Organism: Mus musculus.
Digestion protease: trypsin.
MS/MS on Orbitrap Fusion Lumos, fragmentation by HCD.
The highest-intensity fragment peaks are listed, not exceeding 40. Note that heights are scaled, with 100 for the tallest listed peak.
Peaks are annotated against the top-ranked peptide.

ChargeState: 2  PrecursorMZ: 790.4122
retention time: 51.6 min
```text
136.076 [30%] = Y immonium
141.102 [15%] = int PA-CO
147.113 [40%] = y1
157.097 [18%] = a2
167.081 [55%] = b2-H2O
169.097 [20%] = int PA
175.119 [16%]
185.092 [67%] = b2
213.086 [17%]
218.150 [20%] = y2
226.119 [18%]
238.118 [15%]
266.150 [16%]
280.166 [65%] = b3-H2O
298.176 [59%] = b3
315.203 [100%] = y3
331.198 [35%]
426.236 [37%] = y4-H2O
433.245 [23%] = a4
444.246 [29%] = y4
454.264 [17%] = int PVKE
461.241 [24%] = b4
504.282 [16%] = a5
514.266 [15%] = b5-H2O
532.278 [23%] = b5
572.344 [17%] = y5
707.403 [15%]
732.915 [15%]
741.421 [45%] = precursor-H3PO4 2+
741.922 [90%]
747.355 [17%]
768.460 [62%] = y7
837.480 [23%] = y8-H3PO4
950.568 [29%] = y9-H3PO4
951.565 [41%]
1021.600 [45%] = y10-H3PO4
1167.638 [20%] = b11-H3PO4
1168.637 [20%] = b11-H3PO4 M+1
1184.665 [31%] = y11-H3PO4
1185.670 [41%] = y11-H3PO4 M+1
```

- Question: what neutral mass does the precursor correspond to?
  1578.810 Da, calculated as (m/z − 1.00728) × 2.

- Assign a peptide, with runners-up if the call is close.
  PSLYALS[+79.9663]PVKEPAK (confident, 99%)

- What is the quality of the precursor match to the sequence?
  The error is +2.5 ppm, given a calculated m/z of 790.4102.

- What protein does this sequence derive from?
  Synaptopodin (Synpo, Q8CC35), residues 799 to 812.

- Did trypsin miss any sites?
  The enzyme failed to cut after K10, giving a count of 1.